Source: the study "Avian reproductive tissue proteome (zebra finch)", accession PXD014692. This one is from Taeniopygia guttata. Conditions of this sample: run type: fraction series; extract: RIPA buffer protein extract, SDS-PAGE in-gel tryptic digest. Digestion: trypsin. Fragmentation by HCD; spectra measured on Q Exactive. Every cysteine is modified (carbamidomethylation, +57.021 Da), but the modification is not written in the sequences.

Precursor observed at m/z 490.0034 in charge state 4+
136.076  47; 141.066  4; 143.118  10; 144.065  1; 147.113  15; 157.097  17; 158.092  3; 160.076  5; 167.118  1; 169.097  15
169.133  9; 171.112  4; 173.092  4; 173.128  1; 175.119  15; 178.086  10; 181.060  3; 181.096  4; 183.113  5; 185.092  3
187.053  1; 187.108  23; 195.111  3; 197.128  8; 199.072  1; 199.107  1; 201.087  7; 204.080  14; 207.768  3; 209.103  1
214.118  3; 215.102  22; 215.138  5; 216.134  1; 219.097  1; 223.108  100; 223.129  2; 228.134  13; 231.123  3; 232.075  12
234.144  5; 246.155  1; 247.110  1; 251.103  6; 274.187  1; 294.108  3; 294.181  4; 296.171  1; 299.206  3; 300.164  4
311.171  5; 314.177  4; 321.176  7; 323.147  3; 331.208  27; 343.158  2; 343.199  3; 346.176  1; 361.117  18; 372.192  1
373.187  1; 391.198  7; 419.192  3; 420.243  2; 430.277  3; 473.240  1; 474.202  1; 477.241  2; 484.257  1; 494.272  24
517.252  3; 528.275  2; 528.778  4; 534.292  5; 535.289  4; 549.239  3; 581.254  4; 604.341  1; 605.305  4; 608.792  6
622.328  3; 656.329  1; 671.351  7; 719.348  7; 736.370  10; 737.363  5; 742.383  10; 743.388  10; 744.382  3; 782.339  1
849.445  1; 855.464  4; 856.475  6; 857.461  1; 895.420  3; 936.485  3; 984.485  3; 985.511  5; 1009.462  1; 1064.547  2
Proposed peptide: VGAVDADKHQSLGGQYGVR (very strong, 99%)
PTMs: none
Error: +1.6 ppm
Intensity explained: 28%
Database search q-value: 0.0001
Source protein: Protein disulfide-isomerase A6 (PDIA6, H0ZS56)
Taxon: Taeniopygia guttata
Measured neutral mass: 1955.984 Da
Order not shown by the fragments: V1-G2, V4-H9
Peak assignments:
m/z 175.119: y1
m/z 274.187: y2
m/z 331.208: y3
m/z 494.272: y4
m/z 622.328: y5
m/z 736.370: y7
m/z 849.445: y8
m/z 936.485: y9
m/z 1064.547: y10
m/z 157.097: b2
m/z 228.134: b3
m/z 158.092: y1-NH3
m/z 314.177: y3-NH3
m/z 477.241: y4-NH3
m/z 605.305: y5-NH3
m/z 719.348: y7-NH3
m/z 343.158: GAVD internal
m/z 136.076: imm. Y